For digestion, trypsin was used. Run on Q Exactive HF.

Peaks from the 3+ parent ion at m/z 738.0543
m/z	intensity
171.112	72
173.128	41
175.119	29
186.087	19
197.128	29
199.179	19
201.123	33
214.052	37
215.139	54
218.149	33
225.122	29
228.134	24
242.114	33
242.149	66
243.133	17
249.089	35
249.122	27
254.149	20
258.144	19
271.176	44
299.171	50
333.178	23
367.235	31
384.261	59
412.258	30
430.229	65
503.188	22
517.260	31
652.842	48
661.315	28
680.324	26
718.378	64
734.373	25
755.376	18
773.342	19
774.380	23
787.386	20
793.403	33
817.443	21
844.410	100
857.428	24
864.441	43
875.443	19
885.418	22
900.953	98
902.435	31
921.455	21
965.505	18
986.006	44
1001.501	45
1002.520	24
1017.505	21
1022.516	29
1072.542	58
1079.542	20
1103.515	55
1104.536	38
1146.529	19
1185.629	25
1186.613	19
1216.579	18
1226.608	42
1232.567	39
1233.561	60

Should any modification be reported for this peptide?
Yes, it carries carbamidomethylation on C8.

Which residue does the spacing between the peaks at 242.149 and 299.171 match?
Taking the difference yields 57.022, in agreement with glycine (G), residue mass 57.021.

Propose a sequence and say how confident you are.
LGAGLINC[Carbamidomethyl]DLIAHALYSPGEK, very strong

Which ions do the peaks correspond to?
b2 (171.112) | internal-GAG (186.087) | internal-SPG (242.114) | b3 (242.149) | y2-H2O (258.144) | a4 (271.176) | b4 (299.171) | y3 (333.178) | a5 (384.261) | b5 (412.258) | y4 (430.229) | internal-INC[Carbamidomethyl]D (503.188) | y5 (517.260) | y6 (680.324) | y14^2 (787.386) | y7 (793.403) | y15^2 (844.410) | y8 (864.441) | y16^2 (900.953) | y18^2 (986.006) | y9 (1001.501) | y10 (1072.542) | y11 (1185.629)